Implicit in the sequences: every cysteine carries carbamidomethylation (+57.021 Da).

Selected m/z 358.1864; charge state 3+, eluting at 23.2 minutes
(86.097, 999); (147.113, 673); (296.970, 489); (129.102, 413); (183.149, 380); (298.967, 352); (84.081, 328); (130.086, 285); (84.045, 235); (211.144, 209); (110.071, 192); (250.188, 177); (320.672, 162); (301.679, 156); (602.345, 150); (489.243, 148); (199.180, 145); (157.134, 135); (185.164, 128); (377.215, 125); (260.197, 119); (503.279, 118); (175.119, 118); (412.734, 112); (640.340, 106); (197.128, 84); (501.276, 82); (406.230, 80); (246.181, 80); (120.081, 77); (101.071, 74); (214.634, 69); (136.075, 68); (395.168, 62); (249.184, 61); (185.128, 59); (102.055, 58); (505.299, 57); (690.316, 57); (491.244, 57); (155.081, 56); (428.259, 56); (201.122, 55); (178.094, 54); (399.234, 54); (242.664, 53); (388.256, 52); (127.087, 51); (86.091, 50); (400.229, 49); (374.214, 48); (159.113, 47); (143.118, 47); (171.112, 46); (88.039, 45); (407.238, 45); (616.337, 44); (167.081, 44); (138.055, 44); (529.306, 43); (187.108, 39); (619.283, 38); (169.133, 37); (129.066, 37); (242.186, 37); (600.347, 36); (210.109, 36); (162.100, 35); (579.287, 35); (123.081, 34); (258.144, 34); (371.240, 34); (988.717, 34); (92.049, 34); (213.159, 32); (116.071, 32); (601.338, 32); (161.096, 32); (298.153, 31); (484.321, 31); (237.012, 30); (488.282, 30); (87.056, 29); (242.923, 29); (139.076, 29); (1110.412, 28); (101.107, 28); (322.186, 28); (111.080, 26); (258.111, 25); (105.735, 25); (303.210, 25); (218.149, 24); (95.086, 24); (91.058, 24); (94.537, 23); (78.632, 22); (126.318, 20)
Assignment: M[Oxidation]TALHDAAVK (99%)
Modified residues: oxidation on M1
Molecular formula: C45H77N13O15S
Cleavages seen: 8 of 9
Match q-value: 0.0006
Order taken from the database: M1-T2
Peak labels: 84.081 (imm. K-NH3), 86.097 (imm. L/I), 88.039 (imm. D), 101.107 (imm. K), 110.071 (imm. H), 129.102 (y1-H2O), 130.086 (y1-NH3), 147.113 (y1), 159.113 (y3(2+)), 246.181 (y2), 320.672 (y6(2+)), 322.186 (ALH internal), 377.215 (y7(2+)), 388.256 (y4), 395.168 (HDAA internal), 412.734 (y8(2+)), 503.279 (y5), 640.340 (y6)

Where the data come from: Sample conditions: organism: bacterioplankton community (unclassified bacteria); material: seawater, 0.2-3 µm filter fraction (free-living bacteria); setting: coastal North Sea, 1 m depth, spring phytoplankton bloom; time: sampling day 7; time of day: 9 pm (late); fraction: gel slice 20. Digestion: trypsin. The measurements used Q Exactive as the mass spectrometer and HCD for fragmentation.